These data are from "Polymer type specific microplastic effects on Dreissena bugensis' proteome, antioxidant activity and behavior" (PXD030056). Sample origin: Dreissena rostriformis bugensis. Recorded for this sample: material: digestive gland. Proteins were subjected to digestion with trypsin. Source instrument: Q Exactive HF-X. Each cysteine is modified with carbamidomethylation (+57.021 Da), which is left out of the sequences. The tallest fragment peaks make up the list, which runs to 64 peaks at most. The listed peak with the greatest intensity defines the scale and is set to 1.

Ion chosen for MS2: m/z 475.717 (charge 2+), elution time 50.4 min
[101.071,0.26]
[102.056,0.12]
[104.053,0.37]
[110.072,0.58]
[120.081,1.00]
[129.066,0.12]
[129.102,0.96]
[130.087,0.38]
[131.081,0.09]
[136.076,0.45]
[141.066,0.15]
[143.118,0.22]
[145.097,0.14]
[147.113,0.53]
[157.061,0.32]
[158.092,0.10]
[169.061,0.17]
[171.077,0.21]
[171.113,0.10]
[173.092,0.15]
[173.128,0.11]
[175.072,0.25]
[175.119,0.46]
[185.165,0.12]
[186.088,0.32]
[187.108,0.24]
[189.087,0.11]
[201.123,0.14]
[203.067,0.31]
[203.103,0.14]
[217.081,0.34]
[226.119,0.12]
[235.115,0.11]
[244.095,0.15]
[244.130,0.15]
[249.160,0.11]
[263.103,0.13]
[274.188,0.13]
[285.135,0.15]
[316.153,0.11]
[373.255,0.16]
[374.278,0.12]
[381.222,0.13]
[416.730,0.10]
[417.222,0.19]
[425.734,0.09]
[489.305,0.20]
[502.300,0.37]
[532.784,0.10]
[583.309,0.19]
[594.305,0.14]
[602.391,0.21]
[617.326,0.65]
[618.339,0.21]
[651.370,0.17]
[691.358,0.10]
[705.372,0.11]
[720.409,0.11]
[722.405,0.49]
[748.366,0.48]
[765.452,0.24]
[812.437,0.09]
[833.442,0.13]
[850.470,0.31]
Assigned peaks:
y1 +R	175.119
y2 +V	274.188
y3 +V	373.255
y4 +E	502.300
y5 +D	617.326
y6 +M	748.366
b2 +SD	203.067
y1-NH3	158.092
a2	175.072
imm(E)	102.056
imm(M)	104.053
What it could be:
#1 SDMDEVVR, confident
Calculated monoisotopic mass: 949.4175 Da
Explained intensity: 22%
Cleavages seen: 6 of 7
Protein match: PDZ domain-containing protein (DPMN_010109, A0A9D4S0R2)
Location: 106-113
Neutral mass: 949.419 Da